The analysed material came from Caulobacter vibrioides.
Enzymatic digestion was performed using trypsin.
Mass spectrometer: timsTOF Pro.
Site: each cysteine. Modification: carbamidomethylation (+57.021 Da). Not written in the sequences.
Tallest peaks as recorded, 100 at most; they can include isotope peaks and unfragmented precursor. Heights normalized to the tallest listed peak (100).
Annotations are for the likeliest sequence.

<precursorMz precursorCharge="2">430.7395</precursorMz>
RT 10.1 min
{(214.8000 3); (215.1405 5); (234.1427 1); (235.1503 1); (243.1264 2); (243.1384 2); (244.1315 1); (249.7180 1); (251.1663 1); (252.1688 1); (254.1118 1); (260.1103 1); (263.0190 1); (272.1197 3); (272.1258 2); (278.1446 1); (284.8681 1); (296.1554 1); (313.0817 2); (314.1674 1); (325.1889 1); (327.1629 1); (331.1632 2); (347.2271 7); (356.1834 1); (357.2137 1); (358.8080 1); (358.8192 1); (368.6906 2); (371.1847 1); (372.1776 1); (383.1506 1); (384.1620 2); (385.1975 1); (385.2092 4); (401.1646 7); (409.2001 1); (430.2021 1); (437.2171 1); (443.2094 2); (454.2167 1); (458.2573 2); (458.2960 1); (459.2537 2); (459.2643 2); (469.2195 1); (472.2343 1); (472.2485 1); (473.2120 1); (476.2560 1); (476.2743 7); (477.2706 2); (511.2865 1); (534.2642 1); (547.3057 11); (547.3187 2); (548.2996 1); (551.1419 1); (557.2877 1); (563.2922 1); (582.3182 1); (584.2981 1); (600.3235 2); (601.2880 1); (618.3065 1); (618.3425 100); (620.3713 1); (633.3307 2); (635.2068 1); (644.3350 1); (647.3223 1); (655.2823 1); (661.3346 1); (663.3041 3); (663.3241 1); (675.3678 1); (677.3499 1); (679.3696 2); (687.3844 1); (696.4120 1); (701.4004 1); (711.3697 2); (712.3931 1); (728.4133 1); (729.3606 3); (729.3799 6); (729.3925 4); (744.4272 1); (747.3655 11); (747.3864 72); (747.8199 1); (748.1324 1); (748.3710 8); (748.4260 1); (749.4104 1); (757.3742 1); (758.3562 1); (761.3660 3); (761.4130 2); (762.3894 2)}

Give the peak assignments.
y(2) +SK = 234.1427; y(3) +L = 347.2271; y(4) +E = 476.2743; y(5) +A = 547.3057; y(6) +A = 618.3425; y(7) +E = 747.3864; b(2) +LE = 243.1384; b(3) +A = 314.1674; b(4) +A = 385.2092; y(4)-H2O = 458.2573; y(6)-H2O = 600.3235; y(7)-H2O = 729.3799; b(3)-H2O = 296.1554; a(2) = 215.1405; a(4) = 357.2137; int(EAAE) = 401.1646

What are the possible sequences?
LEAAELSK
Certainty: firm

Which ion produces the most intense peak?
What appears at m/z 618.3425 is y(6), namely the last 6 residues (AAELSK), charge 1+.